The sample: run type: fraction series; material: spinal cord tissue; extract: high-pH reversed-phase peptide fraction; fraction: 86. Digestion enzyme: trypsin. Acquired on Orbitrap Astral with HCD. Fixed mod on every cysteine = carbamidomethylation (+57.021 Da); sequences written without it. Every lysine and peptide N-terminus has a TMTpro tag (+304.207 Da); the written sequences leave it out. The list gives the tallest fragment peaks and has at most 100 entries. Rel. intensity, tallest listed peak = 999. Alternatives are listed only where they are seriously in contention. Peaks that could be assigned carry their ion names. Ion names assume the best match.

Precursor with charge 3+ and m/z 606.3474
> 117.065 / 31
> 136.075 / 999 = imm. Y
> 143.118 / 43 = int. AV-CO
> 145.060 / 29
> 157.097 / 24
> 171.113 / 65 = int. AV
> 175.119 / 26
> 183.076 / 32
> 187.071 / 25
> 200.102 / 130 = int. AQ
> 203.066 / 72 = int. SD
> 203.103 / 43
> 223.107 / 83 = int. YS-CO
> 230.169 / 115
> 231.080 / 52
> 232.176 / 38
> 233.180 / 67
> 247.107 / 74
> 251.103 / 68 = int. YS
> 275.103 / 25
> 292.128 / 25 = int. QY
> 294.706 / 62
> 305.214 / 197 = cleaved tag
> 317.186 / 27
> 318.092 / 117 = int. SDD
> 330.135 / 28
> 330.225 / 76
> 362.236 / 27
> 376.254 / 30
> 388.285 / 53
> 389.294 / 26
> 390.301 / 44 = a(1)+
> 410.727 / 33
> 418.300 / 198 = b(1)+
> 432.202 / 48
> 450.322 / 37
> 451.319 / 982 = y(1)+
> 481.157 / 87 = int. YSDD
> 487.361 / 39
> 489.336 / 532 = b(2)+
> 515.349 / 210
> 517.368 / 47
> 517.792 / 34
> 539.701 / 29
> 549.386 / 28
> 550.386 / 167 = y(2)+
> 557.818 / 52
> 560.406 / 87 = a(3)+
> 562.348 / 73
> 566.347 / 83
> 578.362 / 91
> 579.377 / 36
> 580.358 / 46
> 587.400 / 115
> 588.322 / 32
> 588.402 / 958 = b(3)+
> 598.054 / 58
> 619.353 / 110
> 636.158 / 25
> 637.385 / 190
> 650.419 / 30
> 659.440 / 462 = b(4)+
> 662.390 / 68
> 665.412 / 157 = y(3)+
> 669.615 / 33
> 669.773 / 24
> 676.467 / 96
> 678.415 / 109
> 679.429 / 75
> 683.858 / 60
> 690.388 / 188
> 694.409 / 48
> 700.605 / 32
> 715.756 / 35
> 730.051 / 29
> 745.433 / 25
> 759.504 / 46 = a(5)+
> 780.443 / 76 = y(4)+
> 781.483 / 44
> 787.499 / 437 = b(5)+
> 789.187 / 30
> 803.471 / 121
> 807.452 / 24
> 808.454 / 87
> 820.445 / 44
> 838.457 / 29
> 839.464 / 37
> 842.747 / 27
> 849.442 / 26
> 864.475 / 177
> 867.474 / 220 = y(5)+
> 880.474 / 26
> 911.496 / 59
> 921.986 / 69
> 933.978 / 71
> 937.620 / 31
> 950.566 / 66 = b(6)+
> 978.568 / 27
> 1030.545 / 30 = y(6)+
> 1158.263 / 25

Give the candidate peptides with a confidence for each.
IAVAQYSDDVK
Conf.: near certain
Competing matches: none
Probable second peptide in the scan: PLYEGLGSGGEK/3 at m/z 605.68, with 515.349: b(2)+; 580.358: y(2)+; 637.385: y(3)+; 678.415: b(3)+; 694.409: y(4)+; 807.452: b(4)+; 838.457: y(6)+; 864.475: b(5)+